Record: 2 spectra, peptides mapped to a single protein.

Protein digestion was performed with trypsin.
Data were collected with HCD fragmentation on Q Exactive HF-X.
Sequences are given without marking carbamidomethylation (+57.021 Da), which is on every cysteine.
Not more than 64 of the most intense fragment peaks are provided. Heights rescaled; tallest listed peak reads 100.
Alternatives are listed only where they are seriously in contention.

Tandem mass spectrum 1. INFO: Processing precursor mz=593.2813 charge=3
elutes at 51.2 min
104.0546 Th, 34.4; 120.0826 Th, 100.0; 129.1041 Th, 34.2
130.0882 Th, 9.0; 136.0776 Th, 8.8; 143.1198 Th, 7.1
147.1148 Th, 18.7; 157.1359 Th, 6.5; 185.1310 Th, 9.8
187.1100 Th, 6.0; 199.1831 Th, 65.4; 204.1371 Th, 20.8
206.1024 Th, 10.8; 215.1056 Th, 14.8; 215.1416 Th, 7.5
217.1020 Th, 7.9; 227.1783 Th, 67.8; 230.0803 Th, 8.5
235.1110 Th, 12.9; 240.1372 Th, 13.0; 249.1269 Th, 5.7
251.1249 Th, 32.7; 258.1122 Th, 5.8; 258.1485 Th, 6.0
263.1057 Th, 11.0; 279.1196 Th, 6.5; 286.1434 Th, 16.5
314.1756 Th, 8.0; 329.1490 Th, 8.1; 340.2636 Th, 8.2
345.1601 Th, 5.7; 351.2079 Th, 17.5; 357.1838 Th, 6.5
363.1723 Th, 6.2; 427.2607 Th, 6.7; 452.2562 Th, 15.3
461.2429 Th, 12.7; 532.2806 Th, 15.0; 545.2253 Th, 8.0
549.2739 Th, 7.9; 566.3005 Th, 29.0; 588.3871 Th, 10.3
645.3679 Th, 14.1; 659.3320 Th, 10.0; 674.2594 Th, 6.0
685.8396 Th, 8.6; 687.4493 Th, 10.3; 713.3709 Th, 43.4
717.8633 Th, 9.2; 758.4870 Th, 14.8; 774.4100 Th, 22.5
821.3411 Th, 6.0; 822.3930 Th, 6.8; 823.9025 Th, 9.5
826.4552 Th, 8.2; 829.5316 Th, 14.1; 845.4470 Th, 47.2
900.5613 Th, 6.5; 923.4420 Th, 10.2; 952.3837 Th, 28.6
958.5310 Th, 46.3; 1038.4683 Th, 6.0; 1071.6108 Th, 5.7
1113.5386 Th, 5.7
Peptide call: MFEKEDGDIFNTFGK
Confidence in the match: confident
Marked peaks: imm M (104.0546), imm F (120.0826), y1-18 (129.1041), y1-17 (130.0882), y1 (147.1148), y2-17 (187.1100), y2 (204.1371), a2 (251.1249), b2 (279.1196), internal FNT-18 (345.1601), y3 (351.2079), internal FNT (363.1723), y4 (452.2562), y5-17 (549.2739), y5 (566.3005), y12^2+ (685.8396), y6 (713.3709), y14^2+ (823.9025), y7 (826.4552), b8 (952.3837), y10 (1113.5386)
Likely interfering peptide: VDAAAAVGTLVAK (2+), giving b2 (215.1056), b3 (286.1434), b4 (357.1838), y7 (687.4493), y8 (758.4870), y10 (900.5613)

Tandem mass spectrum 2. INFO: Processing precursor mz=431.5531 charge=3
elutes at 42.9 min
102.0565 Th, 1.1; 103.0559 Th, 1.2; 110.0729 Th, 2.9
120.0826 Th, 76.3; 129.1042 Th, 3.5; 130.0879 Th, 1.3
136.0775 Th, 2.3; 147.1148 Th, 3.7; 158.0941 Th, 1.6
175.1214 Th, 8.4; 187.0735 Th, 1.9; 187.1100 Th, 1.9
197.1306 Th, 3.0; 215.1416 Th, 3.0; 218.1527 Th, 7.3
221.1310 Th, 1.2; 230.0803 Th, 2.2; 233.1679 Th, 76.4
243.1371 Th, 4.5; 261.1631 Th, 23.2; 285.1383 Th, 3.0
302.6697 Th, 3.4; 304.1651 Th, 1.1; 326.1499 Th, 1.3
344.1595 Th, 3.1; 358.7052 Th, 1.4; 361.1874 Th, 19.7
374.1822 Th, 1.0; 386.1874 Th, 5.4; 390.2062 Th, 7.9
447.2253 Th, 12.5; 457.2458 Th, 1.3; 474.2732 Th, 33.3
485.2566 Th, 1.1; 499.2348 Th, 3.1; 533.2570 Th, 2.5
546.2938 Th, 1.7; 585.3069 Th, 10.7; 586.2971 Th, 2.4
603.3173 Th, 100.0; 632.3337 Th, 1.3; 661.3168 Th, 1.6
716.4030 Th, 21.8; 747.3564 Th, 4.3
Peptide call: TFHFVDVGGDAK
Confidence in the match: confident
Marked peaks: imm H (110.0729), imm F (120.0826), y1-18 (129.1042), y1-17 (130.0879), y1 (147.1148), y2 (218.1527), a2 (221.1310), internal GGD (230.0803), b6^2+ (374.1822), b3 (386.1874), y4 (390.2062), y5 (447.2253), internal HFVD (499.2348), b4 (533.2570), y6 (546.2938), b5 (632.3337), b6 (747.3564)

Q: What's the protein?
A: Pitrilysin family protein (RAK27_06500, A0AAW9K7N5, Carnobacterium maltaromaticum).

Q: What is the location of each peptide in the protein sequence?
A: MFEKEDGDIFNTFGK (73-87), TFHFVDVGGDAK (319-330).

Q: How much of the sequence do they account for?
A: 6%, that is 27 of 433 residues.